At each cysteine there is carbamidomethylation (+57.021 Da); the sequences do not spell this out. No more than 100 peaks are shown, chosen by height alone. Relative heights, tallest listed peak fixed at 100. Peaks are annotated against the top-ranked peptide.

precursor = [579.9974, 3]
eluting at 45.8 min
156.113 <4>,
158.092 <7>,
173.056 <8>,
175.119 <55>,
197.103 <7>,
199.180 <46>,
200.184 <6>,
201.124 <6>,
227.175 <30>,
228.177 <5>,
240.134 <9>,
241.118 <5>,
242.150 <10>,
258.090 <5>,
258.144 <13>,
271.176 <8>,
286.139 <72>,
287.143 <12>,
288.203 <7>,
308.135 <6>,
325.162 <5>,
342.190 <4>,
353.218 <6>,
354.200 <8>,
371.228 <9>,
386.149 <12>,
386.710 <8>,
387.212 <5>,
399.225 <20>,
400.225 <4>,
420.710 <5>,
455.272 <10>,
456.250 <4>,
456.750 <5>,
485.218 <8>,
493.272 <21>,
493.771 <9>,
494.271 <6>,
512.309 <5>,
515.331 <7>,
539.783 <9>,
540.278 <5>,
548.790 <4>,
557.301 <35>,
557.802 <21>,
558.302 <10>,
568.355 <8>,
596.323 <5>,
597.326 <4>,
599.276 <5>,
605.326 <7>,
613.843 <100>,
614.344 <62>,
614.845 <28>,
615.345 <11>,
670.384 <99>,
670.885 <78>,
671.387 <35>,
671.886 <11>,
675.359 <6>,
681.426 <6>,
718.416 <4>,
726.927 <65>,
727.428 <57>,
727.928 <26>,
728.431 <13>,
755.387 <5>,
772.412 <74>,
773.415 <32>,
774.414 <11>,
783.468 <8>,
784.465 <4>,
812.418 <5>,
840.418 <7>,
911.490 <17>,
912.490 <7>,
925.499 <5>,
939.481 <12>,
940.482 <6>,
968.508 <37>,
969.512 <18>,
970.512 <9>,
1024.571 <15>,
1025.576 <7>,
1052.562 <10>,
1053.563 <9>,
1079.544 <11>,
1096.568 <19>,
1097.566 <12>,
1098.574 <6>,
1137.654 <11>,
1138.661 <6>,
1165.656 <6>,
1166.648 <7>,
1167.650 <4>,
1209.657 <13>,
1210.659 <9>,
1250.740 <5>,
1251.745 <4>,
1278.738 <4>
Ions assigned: 175.119 (y1+) | 288.203 (y2+) | 515.331 (y4+) | 675.359 (y5+) | 772.412 (y6+) | 386.710 (y6++) | 493.272 (y8++) | 557.301 (y9++) | 613.843 (y10++) | 670.384 (y11++) | 726.927 (y12++) | 783.468 (y13++) | 173.056 (b2+) | 286.139 (b3+) | 399.225 (b4+) | 512.309 (b5+) | 158.092 (y1-NH3+) | 271.176 (y2-NH3+) | 755.387 (y6-NH3+) | 911.490 (y7-NH3+) | 456.250 (y7-NH3++) | 968.508 (y8-NH3+) | 1096.568 (y9-NH3+) | 548.790 (y9-NH3++) | 1209.657 (y10-NH3+) | 605.326 (y10-NH3++) | 718.416 (y12-NH3++) | 258.144 (a3+) | 371.228 (a4+) | 199.180 (int. IL-CO) | 227.175 (int. IL) | 242.150 (int. LQ) | 258.090 (int. PC) | 342.190 (int. QGR) | 386.149 (int. PCQ) | 455.272 (int. LQGR) | 485.218 (int. PCQV) | 200.184 (int. IL-CO 13C) | 228.177 (int. IL 13C) | 287.143 (b3+ 13C) | 387.212 (y6++ 13C) | 400.225 (b4+ 13C) | 456.750 (y7-NH3++ 13C) | 493.771 (y8++ 13C) | 494.271 (y8++ 13C2) | 557.802 (y9++ 13C) | 558.302 (y9++ 13C2) | 614.344 (y10++ 13C) | 614.845 (y10++ 13C2) | 615.345 (y10++ 13C3) | 670.885 (y11++ 13C) | 671.387 (y11++ 13C2) | 671.886 (y11++ 13C3) | 727.428 (y12++ 13C) | 727.928 (y12++ 13C2) | 728.431 (y12++ 13C3) | 773.415 (y6+ 13C) | 774.414 (y6+ 13C2) | 912.490 (y7-NH3+ 13C) | 969.512 (y8-NH3+ 13C) | 970.512 (y8-NH3+ 13C2) | 1097.566 (y9-NH3+ 13C) | 1098.574 (y9-NH3+ 13C2) | 1210.659 (y10-NH3+ 13C)
ID: GDILILQGRPCQVIR
Confidence: 99%
Could also be: -
Modifications: only the fixed ones
Molecular formula: C75H132N24O21S
Calculated mass: 1736.9720 Da
Explained intensity: 85%
Bonds covered: 11 of 14
Species: Madurella mycetomatis
Order taken from the database: G1-D2, G8-R9, Q12-V13

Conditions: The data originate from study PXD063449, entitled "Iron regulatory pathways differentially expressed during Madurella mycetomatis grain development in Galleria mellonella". Sampled organism(s): Madurella mycetomatis. The sample: strain: MM55; material: mycelia; treatment: iron limitation; time: 7 days; medium: iron-deplete yeast nitrogen base with glucose and glutamine, pH 6.5; extract: SDS lysate, FASP tryptic digest. The proteins had been digested by trypsin. Measured on Q Exactive (HCD).